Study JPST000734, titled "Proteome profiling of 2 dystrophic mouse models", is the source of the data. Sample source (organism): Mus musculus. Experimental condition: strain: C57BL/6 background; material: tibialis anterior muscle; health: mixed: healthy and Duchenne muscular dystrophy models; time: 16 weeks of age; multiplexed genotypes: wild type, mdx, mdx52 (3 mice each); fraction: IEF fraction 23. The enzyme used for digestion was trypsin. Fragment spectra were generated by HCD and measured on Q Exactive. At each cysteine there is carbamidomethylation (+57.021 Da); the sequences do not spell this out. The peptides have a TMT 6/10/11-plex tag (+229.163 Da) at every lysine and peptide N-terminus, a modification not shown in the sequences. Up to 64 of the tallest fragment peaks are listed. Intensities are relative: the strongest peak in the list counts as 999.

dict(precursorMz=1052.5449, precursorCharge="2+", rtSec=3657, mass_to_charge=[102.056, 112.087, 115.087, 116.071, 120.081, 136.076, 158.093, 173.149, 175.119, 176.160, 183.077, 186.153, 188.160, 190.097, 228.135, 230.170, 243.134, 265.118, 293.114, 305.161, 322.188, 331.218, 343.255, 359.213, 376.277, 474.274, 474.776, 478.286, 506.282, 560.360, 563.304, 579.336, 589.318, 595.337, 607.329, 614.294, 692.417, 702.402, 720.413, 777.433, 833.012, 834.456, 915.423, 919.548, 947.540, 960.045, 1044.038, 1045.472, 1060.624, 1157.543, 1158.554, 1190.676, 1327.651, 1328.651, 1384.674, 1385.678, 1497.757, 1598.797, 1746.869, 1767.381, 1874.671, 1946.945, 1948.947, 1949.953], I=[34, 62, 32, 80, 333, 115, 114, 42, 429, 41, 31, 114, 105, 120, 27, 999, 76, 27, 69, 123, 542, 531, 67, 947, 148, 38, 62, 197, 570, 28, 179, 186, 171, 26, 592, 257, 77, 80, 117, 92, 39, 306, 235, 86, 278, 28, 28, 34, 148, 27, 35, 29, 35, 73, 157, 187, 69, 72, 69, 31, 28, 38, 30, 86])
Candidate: Q(deam)FTIGGLLEATEYEFR
Confidence: 99%
Modified residues: deamidation on Q1
Elemental formula: C94[13C]4H147N20[15N]O30
Share of listed intensity explained: 84%
Protein's organism: Mus musculus
Precursor neutral mass: 2103.075 Da
Residues whose order the peaks leave open: A10-E12, Y13-E14
Marked peaks: E immonium at 102.056; R-17 immonium at 112.087; F immonium at 120.081; Y immonium at 136.076; y1-17 at 158.093; y1 at 175.119; int IGG at 228.135; whole tag at 230.170; int LE at 243.134; int EY-28 at 265.118; int EY at 293.114; y2-17 at 305.161; y2 at 322.188; a1 at 331.218; b1 at 359.213; a2 at 478.286; b2 at 506.282; a3 at 579.336; b3-18 at 589.318; b3 at 607.329; y4 at 614.294; a4 at 692.417; b4-18 at 702.402; b4 at 720.413; b5 at 777.433; b6 at 834.456; y7 at 915.423; a7 at 919.548; b7 at 947.540; prec-17^2+ at 1044.038; b8 at 1060.624; y9 at 1157.543; y9 M+1 at 1158.554; y11 at 1327.651; y12 at 1384.674; y12 M+1 at 1385.678; y13 at 1497.757; y14 at 1598.797